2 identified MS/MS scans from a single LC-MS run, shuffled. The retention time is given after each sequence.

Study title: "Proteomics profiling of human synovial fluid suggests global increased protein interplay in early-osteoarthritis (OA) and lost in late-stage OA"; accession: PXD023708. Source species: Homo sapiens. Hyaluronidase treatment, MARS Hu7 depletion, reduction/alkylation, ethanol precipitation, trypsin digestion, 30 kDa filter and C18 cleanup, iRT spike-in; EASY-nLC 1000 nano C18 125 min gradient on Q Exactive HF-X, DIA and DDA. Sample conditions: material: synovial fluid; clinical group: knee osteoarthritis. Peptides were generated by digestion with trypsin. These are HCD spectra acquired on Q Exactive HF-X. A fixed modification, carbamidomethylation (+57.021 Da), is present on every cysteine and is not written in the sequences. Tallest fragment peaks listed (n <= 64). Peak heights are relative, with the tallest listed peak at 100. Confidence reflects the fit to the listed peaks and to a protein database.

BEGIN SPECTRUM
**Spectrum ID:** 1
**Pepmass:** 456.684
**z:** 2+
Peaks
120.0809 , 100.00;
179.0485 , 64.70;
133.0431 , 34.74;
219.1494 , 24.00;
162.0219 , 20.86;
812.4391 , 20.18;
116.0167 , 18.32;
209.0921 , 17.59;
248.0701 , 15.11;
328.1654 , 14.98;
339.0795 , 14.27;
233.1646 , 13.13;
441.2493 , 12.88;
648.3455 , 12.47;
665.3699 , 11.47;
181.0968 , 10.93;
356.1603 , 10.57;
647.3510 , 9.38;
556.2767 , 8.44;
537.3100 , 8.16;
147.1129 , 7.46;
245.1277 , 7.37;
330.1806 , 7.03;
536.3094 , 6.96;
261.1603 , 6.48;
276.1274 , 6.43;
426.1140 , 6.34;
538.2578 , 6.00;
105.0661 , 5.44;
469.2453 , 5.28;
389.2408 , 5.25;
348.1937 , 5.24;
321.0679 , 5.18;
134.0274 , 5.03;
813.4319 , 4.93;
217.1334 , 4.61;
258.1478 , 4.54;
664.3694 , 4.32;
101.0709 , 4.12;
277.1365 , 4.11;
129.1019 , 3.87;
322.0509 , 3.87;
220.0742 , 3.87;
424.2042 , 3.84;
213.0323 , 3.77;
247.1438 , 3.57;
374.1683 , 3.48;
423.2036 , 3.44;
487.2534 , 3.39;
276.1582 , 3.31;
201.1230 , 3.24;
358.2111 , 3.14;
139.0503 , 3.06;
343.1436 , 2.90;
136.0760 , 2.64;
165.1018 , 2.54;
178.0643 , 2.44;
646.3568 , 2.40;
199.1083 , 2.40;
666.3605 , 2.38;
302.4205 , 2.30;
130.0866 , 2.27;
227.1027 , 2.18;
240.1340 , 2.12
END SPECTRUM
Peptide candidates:
  EPFLSCC (98%)
Annotated peaks: immonium F (120.0809); y_1 (179.0485); immonium C(cam) (133.0431); b_2-H2O (209.0921); y_2 (339.0795); b_3-H2O (356.1603); b_5-H2O (556.2767); internal-FLS-H2O (330.1806); y_3 (426.1140); b_4-H2O (469.2453); internal-FLS (348.1937); y_2-H2O (321.0679); b_3 (374.1683); b_4 (487.2534); internal-PFL (358.2111); a_2 (199.1083); b_2 (227.1027)
tR = 55.8 min

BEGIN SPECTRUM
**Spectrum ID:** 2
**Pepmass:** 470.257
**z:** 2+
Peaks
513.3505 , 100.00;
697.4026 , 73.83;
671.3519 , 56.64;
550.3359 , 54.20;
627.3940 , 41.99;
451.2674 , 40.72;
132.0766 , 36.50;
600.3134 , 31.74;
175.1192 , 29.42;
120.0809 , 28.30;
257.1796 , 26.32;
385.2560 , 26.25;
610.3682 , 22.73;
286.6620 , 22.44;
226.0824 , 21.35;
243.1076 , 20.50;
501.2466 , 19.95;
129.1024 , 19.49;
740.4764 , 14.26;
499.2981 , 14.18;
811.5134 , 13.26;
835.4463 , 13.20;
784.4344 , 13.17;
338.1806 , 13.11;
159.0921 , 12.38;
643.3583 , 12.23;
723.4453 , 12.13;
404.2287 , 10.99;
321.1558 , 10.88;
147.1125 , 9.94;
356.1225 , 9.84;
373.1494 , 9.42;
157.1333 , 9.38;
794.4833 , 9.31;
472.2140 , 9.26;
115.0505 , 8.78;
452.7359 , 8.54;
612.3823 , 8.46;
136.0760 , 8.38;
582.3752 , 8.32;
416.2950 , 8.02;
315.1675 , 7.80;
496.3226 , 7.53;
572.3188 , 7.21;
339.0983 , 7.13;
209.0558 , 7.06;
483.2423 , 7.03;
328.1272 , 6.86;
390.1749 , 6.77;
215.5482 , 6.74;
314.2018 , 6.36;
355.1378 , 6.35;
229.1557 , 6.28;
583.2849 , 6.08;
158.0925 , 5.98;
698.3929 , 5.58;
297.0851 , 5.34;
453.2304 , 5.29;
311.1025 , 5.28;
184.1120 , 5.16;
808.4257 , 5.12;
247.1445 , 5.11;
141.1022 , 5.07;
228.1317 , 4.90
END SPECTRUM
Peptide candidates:
  NQFVLYR (99%)
Annotated peaks: y_5 (697.4026); y_4 (550.3359); y_3 (451.2674); y_1 (175.1192); immonium F (120.0809); b_2-NH3 (226.0824); b_2 (243.1076); y_2 (338.1806); y_2-NH3 (321.1558); b_3-NH3 (373.1494); b_4-NH3 (472.2140); immonium Y (136.0760); b_3 (390.1749); y_1-NH3 (158.0925); y_6-NH3 (808.4257)
tR = 39.9 min